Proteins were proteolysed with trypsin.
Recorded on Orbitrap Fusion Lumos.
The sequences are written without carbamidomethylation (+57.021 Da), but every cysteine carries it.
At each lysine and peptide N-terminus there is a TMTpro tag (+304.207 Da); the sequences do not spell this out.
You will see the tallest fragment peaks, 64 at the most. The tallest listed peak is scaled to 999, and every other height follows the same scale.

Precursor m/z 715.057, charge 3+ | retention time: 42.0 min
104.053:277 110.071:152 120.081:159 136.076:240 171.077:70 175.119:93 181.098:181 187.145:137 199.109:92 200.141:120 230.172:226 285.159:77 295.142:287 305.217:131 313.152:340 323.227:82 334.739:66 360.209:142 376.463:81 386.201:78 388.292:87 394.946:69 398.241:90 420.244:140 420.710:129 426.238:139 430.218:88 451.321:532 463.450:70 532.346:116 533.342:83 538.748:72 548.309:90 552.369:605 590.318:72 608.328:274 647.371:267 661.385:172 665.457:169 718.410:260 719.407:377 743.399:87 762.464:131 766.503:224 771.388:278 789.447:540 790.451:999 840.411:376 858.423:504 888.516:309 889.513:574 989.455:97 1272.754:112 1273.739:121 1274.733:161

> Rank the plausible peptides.
DSTYSMSSTLTLTK 0.99

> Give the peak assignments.
552.369: y2, 451.321: y1, 858.423: b5, 840.411: b5-H2O, 771.388: b4, 104.053: Imm-M, 608.328: b3, 136.076: Imm-Y, 766.503: y4, 665.457: y3, 420.244: b1, 305.217: cleaved tag, 989.455: b6, 590.318: b3-H2O